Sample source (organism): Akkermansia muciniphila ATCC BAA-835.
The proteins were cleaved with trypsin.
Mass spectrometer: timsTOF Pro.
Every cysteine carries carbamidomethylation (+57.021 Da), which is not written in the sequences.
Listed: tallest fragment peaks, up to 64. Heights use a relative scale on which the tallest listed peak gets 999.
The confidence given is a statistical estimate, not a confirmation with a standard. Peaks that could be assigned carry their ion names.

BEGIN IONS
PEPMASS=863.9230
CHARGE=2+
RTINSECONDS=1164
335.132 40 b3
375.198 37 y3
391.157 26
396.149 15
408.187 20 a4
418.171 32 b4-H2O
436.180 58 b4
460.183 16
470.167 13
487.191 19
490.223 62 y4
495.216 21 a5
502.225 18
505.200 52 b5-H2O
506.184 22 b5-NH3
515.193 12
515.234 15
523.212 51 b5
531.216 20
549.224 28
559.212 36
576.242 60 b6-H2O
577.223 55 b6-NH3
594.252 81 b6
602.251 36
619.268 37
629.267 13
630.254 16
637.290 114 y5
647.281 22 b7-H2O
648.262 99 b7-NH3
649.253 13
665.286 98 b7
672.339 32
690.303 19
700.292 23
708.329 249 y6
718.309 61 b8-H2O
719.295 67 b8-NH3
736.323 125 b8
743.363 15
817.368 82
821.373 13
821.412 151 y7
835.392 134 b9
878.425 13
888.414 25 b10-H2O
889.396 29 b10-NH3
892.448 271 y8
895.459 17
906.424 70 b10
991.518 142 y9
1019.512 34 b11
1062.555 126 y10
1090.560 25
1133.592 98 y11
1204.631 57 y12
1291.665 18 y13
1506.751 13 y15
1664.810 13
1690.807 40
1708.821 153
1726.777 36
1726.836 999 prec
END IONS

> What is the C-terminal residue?
R, that is, arginine.

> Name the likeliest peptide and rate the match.
YGNTSAAAVAIAFDEAR
Reliability: 0.99